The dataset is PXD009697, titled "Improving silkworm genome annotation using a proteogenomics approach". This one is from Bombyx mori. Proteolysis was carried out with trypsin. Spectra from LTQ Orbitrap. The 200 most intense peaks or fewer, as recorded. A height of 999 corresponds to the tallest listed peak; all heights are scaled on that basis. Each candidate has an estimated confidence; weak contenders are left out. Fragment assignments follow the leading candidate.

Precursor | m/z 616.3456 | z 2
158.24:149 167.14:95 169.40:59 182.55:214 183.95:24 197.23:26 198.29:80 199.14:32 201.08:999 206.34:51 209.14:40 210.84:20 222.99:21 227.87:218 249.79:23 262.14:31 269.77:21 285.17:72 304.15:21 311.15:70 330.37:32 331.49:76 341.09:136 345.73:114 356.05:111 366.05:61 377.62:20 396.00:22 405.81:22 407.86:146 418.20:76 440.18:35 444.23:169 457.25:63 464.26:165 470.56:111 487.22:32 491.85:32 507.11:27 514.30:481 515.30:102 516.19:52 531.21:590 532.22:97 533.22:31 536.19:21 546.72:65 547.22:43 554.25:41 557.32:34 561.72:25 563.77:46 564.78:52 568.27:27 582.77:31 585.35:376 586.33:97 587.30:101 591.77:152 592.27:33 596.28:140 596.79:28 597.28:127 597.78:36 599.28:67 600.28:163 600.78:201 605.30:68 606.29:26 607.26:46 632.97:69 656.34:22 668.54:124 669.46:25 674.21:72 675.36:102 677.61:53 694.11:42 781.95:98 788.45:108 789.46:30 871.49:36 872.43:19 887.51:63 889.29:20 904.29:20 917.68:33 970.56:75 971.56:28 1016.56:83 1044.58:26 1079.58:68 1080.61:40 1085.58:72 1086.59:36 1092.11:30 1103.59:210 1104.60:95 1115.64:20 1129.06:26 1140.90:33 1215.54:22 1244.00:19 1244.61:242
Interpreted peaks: 262.14: y2 +N(deam)K, 675.36: y6, 788.45: y7 +I, 887.51: y8 +V, 1016.56: y9 +E, 1103.59: y10 +S, 557.32: b5, 871.49: b8 +TNV, 970.56: b9 +V, 1085.58: b10 +N(deam), 789.46: y7 13C, 971.56: b9 13C, 1086.59: b10 13C, 1104.60: y10 13C
Possible sequences:
- KSEVITNVVN(deam)K, probability 0.80
Measured neutral mass: 1230.677 Da